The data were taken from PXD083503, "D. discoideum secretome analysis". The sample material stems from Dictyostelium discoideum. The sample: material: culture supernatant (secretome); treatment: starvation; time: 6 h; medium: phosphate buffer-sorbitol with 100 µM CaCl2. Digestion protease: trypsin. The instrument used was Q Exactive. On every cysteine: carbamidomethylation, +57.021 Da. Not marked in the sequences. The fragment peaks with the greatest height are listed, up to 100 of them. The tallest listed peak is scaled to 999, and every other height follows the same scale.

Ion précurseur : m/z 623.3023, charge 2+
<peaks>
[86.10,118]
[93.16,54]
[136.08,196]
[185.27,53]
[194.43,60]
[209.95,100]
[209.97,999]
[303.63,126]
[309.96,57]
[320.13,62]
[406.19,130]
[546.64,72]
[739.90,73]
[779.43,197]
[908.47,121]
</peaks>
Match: SSYEFLISGDK - 0.90
Modifications: none | Molecular formula: C56H84N12O20 | Theoretical neutral mass: 1244.5925 Da | Explained intensity: 34% | Bond coverage: 3 of 10 | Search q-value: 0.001 | Residues whose order the peaks leave open: S1-Y3, F5-I7, S8-K11
Annotation:
m/z 86.10: imm. L/I
m/z 136.08: imm. Y
m/z 320.13: b3-18
m/z 406.19: y4
m/z 779.43: y7
m/z 908.47: y8